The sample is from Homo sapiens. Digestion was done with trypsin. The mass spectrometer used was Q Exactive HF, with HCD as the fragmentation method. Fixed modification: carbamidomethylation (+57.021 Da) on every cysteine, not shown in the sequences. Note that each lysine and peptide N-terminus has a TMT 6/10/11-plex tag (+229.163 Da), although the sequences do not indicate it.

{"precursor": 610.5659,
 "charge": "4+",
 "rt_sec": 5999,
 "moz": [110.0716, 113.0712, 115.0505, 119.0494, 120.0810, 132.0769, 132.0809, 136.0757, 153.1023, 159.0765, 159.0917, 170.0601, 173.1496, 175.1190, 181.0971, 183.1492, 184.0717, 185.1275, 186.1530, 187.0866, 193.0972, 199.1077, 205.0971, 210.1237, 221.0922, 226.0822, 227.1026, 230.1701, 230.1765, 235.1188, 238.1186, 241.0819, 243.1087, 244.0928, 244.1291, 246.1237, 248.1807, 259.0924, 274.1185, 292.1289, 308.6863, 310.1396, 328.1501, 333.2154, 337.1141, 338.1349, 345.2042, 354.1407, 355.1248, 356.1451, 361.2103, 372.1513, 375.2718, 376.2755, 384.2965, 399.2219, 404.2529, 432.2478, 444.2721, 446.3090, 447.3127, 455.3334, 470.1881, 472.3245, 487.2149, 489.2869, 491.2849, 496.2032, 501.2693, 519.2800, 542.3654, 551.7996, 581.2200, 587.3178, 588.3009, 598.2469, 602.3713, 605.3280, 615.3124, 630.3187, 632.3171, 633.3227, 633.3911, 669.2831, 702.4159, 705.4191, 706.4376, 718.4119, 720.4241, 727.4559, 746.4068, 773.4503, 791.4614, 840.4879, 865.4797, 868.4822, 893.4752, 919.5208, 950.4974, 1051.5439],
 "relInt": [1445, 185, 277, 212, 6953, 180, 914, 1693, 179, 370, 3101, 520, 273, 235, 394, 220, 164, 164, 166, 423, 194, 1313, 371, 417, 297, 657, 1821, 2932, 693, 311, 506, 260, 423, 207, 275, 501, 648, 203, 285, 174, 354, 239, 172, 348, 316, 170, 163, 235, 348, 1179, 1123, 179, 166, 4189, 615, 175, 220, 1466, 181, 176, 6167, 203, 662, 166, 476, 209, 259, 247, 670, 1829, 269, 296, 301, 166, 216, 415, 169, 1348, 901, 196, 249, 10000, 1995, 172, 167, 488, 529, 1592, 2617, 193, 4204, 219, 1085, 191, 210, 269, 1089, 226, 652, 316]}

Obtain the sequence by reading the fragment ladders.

The uncharged mass of the precursor at m/z 610.5659 (4+) is 2438.234 Da.

y series, read from the C-terminus, starting from water plus a proton (19.018):
y1 376.2755: +357.2577 = K(+229.16)
y2 447.3127: +71.0372 = A
y3 633.3911: +186.0784 = W
y4 720.4241: +87.0330 = S
y5 791.4614: +71.0373 = A
y6 919.5208: +128.0594 = Q
Difference between MH+ and the last y ion: 1519.72 = a gap, left open

b series read N-terminus first; origin at a proton (1.007):
b1 361.2103: +360.2030 = M with the terminal +229.16
b2 432.2478: +71.0375 = A
b3 519.2800: +87.0322 = S
b4 633.3227: +114.0427 = N
b5 746.4068: +113.0841 = L/I
b6 893.4752: +147.0684 = F
b7 950.4974: +57.0222 = G
b8 1051.5439: +101.0465 = T

b 1051.5439 plus y 919.5208 differs from the neutral mass plus two protons by 469.18 = a gap, left open

Partial sequence: MASNLFGT<469.18>QASWAK. Leu and Ile weigh the same, so both are written L.

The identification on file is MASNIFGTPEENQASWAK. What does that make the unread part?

469.18 = PEEN (calculated 469.181)
Its calculated mass is 2438.231 Da, and the precursor gives 2438.234.

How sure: near certain
Identified fragments: 120.0810 -> imm(F); 159.0765 -> int AS; 159.0917 -> imm(W); 181.0971 -> int TP-18; 199.1077 -> int TP; 205.0971 -> int FG; 226.0822 -> int EN-18; 227.1026 -> int PE; 230.1701 -> cleaved tag; 241.0819 -> int EE-18; 243.1087 -> int NQ; 244.0928 -> int EN; 246.1237 -> int SW-28; 259.0924 -> int EE; 274.1185 -> int SW; 308.6863 -> y_3-17^2; 310.1396 -> int TPE-18; 328.1501 -> int TPE; 333.2154 -> a_1; 338.1349 -> int PEE-18; 354.1407 -> int ENQ-18; 356.1451 -> int PEE; 361.2103 -> b_1; 372.1513 -> int ENQ; 376.2755 -> y_1; 404.2529 -> a_2; 432.2478 -> b_2; 447.3127 -> y_2; 470.1881 -> int PEEN; 491.2849 -> a_3; 501.2693 -> b_3-18; 519.2800 -> b_3; 598.2469 -> int PEENQ; 605.3280 -> a_4; 615.3124 -> b_4-18; 633.3227 -> b_4; 633.3911 -> y_3; 669.2831 -> int PEENQA; 702.4159 -> y_4-18; 718.4119 -> a_5; 720.4241 -> y_4; 746.4068 -> b_5; 773.4503 -> y_5-18; 791.4614 -> y_5; 865.4797 -> a_6; 893.4752 -> b_6; 919.5208 -> y_6; 950.4974 -> b_7; 1051.5439 -> b_8